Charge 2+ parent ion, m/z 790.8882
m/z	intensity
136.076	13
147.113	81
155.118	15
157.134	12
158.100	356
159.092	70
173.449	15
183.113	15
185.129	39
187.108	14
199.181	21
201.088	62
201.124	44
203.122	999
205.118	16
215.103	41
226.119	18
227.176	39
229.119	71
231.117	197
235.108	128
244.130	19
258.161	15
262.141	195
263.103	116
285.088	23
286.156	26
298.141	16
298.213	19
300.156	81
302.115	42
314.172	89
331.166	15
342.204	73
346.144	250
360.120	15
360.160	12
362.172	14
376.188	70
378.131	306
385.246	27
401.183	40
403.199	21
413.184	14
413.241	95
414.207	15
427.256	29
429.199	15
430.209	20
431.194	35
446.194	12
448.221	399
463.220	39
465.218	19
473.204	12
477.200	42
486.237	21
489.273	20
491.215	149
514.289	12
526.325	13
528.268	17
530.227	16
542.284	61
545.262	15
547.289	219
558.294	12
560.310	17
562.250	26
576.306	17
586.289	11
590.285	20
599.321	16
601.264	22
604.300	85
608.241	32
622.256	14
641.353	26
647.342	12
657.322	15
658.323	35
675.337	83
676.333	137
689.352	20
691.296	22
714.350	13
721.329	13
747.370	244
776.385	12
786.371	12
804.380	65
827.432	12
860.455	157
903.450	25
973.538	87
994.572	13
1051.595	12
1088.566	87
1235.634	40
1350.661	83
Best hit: MVDFDLLAEVWDK, probability 99%
PTMs: none
Calculated mass: 1579.7592 Da
Matched intensity: 79%
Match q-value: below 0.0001
From protein: Creatinase (HMPREF0397_1178, D5RD93)
Location: 133-145
Neutral mass: 1579.762 Da
Assignments: a2 = 203.122, y3 = 448.221, int DFD = 378.131, b3 = 346.144, y6 = 747.370, y4 = 547.289, b2 = 231.117, y2 = 262.141, y7 = 860.455, int DFDL = 491.215, y5 = 676.333, int DF-CO = 235.108, int DF = 263.103, int DLLA = 413.241, int LAE = 314.172, y9 = 1088.566, y8 = 973.538, y11 = 1350.661, y1 = 147.113, int AEV = 300.156, int DLL = 342.204, int DL = 229.119, int FDL = 376.188, imm. W = 159.092, int AE = 201.088, int DL-CO = 201.124, int WD = 302.115, int VDFD = 477.200, int VD = 215.103, y10 = 1235.634, int VWD = 401.183, int LA = 185.129, int LL = 227.176, y5-H2O = 658.323, y3-NH3 = 431.194, b5 = 608.241, int LLAE = 427.256, int VW = 286.156, int AEVW = 486.237, int LL-CO = 199.181, y3-H2O = 430.209, int FDLL = 489.273, int LLA = 298.213, y2-H2O = 244.130, int EVWD = 530.227, int VW-CO = 258.161, int VD-CO = 187.108, int VDF = 362.172, b6 = 721.329, int LA-CO = 157.134

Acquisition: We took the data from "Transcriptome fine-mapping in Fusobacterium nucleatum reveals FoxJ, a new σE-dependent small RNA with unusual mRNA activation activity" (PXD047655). The sample was sourced from Fusobacterium nucleatum subsp. nucleatum ATCC 23726. Recorded for this sample: strain: ATCC 23726; material: cells; genome: NZ_CP028109.1. Proteins were proteolysed with trypsin. Instrument: Orbitrap Fusion (fragmentation by HCD).